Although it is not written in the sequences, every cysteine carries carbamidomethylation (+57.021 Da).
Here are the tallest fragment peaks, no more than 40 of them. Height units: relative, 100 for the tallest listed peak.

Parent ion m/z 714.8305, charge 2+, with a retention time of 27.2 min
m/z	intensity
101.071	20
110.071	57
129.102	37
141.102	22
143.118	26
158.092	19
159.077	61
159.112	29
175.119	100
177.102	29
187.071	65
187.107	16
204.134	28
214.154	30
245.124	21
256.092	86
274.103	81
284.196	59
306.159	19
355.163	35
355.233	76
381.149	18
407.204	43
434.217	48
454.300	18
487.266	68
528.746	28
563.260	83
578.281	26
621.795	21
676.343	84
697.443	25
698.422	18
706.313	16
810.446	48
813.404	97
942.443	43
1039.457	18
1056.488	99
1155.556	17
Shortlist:
- DASVNEHIEQMR - 0.99
PTMs: none
Mass error: +0.1 ppm
Matched intensity: 71%
Bonds covered: 10 of 11
Protein match: UvrABC system protein B (uvrB, P0A8F9)
Protein positions: 112-123
Peak assignments: y1 175.12 | y2 306.16 | y3 434.22 | y4 563.26 | y5 676.34 | y6 813.40 | y6^2 407.20 | y7 942.44 | y8 1056.49 | y8^2 528.75 | y9 1155.56 | y9^2 578.28 | y10^2 621.80 | b2 187.07 | b3 274.10 | y1-NH3 158.09 | y8-NH3 1039.46 | b3-H2O 256.09 | b4-H2O 355.16 | a2 159.08 | p-NH3^2 706.31 | internal SV-CO 159.11 | internal SV 187.11 | internal NEH 381.15 | imm(Q) 101.07 | imm(H) 110.07

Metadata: Taxon: Escherichia coli. The digest was prepared with trypsin. Fragmentation: HCD; instrument: Q Exactive.